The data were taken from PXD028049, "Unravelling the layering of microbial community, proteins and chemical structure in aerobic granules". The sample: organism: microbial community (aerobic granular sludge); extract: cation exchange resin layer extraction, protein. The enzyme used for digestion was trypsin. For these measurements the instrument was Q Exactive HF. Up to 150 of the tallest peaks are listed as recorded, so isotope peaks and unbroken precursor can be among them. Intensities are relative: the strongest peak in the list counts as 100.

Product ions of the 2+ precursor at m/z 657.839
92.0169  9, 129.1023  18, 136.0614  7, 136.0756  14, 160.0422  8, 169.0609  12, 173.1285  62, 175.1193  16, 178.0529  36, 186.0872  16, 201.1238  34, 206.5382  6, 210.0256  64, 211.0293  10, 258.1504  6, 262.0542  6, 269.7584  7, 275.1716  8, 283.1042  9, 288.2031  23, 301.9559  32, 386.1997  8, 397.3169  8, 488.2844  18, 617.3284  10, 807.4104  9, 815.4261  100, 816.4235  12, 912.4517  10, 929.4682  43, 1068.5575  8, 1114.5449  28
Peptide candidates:
- SLGQNPTEAELR | good
Modifications: none
Molecular formula: C54H91N17O21
Calculated mass: 1313.6575 Da
Matched intensity: 58%
Bonds covered: 7 of 11
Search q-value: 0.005
Observed mass: 1313.663 Da
Residues the ladder does not order: S1-L2, G3-Q4, P6-T7, A9-E10
Peak annotations: 173.13 a2+, 175.12 y1+, 186.09 int GQ, 201.12 b2+, 288.20 y2+, 386.20 b4+, 488.28 y4+, 617.33 y5+, 815.43 y7+, 816.42 y7+ isotope, 912.45 y8-NH3+, 929.47 y8+, 1114.54 y10+